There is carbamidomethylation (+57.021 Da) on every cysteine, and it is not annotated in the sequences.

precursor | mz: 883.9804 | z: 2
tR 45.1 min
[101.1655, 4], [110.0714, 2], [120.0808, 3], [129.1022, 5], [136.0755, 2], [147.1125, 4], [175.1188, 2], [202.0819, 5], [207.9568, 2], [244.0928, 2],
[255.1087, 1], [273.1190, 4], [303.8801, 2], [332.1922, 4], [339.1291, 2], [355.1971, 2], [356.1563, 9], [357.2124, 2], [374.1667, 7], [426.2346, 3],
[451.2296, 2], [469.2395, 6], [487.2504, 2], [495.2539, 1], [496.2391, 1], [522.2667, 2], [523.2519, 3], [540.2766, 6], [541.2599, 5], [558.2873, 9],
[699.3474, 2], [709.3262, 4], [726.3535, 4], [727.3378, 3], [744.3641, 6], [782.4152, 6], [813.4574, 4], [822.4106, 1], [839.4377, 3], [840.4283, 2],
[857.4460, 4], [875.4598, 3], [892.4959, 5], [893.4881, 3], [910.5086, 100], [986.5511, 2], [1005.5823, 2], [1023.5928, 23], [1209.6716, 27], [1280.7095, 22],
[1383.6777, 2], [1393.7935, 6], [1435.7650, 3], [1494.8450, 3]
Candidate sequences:
* NSATLAWLPPLRDGGAK	firm
Modified residues: none | Formula: C79H127N23O23 | Calculated monoisotopic mass: 1765.9475 Da | Precursor error: -0.7 ppm | Backbone bonds with an ion: 10 of 16 | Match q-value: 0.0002 | Source protein: Titin (TTN, Q8WZ42) | Position in protein: 19740-19756 | Protein's organism: Homo sapiens
Matched peaks: [(147.1125, "y1+"), (332.1922, "y4+"), (813.4574, "y8+"), (910.5086, "y9+"), (1023.5928, "y10+"), (1209.6716, "y11+"), (1280.7095, "y12+"), (1393.7935, "y13+"), (1494.8450, "y14+"), (202.0819, "b2+"), (273.1190, "b3+"), (374.1667, "b4+"), (487.2504, "b5+"), (558.2873, "b6+"), (744.3641, "b7+"), (857.4460, "b8+"), (1435.7650, "b13+"), (129.1022, "y1-H2O+"), (892.4959, "y9-H2O+"), (893.4881, "y9-NH3+"), (1005.5823, "y10-H2O+"), (255.1087, "b3-H2O+"), (356.1563, "b4-H2O+"), (469.2395, "b5-H2O+"), (540.2766, "b6-H2O+"), (541.2599, "b6-NH3+"), (726.3535, "b7-H2O+"), (727.3378, "b7-NH3+"), (839.4377, "b8-H2O+"), (840.4283, "b8-NH3+"), (875.4598, "precursor-NH3++"), (357.2124, "int. ATLA")]

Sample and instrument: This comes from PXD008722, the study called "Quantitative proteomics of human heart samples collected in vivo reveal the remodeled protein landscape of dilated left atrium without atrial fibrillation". Sample species: Homo sapiens. Experimental condition: material: right atrium biopsy; clinical group: mitral valve regurgitation; fraction: 6. Proteins were digested with trypsin. Run on Q Exactive, fragmented with HCD.